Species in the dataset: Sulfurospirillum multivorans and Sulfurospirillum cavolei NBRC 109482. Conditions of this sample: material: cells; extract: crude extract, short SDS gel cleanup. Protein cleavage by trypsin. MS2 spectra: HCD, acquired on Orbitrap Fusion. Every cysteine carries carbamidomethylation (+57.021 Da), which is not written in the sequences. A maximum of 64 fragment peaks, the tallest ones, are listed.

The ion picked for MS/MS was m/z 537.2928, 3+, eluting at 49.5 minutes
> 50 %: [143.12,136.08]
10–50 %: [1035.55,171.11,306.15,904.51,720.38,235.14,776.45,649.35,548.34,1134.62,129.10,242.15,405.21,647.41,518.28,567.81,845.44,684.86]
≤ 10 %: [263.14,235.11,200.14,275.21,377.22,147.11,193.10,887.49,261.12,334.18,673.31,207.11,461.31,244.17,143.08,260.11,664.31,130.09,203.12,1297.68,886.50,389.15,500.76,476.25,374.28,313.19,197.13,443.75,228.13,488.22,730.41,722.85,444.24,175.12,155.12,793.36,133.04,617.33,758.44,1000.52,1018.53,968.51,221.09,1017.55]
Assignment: AVAAYVMQEVSSVKK
Reliability: 99%
Next best: none
Mods: none | Error: +1.3 ppm | Intensity explained: 87% | Bonds covered: 13 of 14 | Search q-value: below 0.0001 | Order not fixed by the main ion series: A1-V2
Assignments:
y1-H2O: 129.10
y1-NH3: 130.09
imm. Y: 136.08
AA internal: 143.08
a2: 143.12
y1: 147.11
b2: 171.11
AY-CO internal: 207.11
AY internal: 235.11
YV-CO internal: 235.14
b3: 242.15
MQ internal: 260.11
YV internal: 263.14
y2: 275.21
AAY internal: 306.15
b4: 313.19
AYV internal: 334.18
y3: 374.28
MQE internal: 389.15
VAAY internal: 405.21
y8-H2O++: 443.75
y8-NH3++: 444.24
y4: 461.31
b5: 476.25
VMQE internal: 488.22
y9++: 518.28
y5: 548.34
y10++: 567.81
y6: 647.41
y11++: 649.35
y12++: 684.86
y13++: 720.38
y7-H2O: 758.44
y7: 776.45
y8-H2O: 886.50
y8-NH3: 887.49
y8: 904.51
y9-H2O: 1017.55
y9-NH3: 1018.53
y9: 1035.55
y10: 1134.62
y11: 1297.68